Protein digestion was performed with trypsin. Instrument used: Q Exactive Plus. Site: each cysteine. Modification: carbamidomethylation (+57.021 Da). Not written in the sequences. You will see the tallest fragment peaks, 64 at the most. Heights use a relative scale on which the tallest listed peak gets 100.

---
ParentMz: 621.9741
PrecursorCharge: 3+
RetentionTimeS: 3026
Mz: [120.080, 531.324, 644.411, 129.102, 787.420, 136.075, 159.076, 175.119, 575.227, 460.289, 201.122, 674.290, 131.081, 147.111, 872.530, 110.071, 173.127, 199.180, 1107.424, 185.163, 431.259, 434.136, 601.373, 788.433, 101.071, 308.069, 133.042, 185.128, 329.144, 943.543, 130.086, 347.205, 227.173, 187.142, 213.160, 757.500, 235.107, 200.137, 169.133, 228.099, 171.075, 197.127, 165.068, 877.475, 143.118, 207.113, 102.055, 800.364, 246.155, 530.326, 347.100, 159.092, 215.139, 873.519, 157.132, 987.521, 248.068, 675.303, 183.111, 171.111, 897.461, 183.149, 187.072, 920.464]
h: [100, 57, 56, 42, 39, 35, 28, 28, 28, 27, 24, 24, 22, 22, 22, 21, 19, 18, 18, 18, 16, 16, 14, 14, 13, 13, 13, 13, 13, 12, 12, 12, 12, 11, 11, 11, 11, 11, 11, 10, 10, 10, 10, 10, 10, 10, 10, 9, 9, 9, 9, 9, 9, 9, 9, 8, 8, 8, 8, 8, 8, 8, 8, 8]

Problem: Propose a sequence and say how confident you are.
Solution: M[+15.9949]CPGIVSCADILAITAR (99%)

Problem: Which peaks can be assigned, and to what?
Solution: imm. C(cam) at 133.042 | y1 at 175.119 | y2 at 246.155 | b2 at 308.069 | int CAD at 347.100 | y3 at 347.205 | int SCAD at 434.136 | y4 at 460.289 | y5 at 531.324 | b5 at 575.227 | y6 at 644.411 | b6 at 674.290 | y7 at 757.500 | y8 at 872.530 | y9 at 943.543 | b10 at 1107.424

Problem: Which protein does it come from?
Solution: Peroxidase 67 (PER67, Q9LVL2), residues 109 to 125 (shared; other genes: 2).

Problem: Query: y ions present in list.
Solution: y1, y2, y3, y4, y5, y6, y7, y8 and y9.

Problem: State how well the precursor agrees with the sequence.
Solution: Using the theoretical m/z of 621.9757, one obtains an error of -2.6 ppm.